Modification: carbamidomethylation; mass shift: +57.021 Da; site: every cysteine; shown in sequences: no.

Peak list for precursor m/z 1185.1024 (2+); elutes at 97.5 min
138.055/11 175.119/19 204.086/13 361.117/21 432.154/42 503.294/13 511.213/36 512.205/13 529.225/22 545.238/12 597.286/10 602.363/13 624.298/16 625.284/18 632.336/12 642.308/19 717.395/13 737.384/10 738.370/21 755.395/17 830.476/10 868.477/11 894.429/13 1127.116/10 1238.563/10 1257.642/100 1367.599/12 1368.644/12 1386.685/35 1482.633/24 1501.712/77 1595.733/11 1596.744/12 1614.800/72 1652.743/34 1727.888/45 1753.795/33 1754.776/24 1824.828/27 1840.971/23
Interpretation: EEGNVLLLDEPTNDIDVNTLR
Match probability: 0.90
Chemical formula: C100H165N27O39; Intensity explained: 64%; Backbone bonds with an ion: 11 of 20; Stretches of unproven order: E1-V5, P11-D14, N18-L20
Identified fragments: 175.119 = y(1), 503.294 = y(4), 511.213 = b(5)-H2O, 512.205 = b(5)-NH3, 529.225 = b(5), 602.363 = y(5), 624.298 = b(6)-H2O, 625.284 = b(6)-NH3, 642.308 = b(6), 717.395 = y(6), 737.384 = b(7)-H2O, 738.370 = b(7)-NH3, 755.395 = b(7), 830.476 = y(7), 868.477 = b(8), 1257.642 = y(11), 1386.685 = y(12), 1501.712 = y(13), 1614.800 = y(14), 1727.888 = y(15), 1840.971 = y(16)
Further peaks fit a co-eluting peptide: DMNALATGLDENTEFDNLETR, 2+, precursor 1185.03. Ions: 361.117 = b(3), 432.154 = b(4), 545.238 = b(5), 632.336 = y(5), 894.429 = y(7), 1238.563 = y(10), 1367.599 = y(11), 1482.633 = y(12), 1652.743 = y(14), 1753.795 = y(15), 1824.828 = y(16)

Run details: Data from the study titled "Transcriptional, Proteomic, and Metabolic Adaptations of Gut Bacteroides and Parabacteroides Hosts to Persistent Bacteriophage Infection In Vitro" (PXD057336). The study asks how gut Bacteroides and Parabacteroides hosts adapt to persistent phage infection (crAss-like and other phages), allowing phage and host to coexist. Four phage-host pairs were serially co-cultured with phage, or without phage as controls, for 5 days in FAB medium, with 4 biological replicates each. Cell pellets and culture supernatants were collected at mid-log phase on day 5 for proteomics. The proteins were cleaved with trypsin. Instrument used: Orbitrap Exploris 480. Fragmentation used: HCD.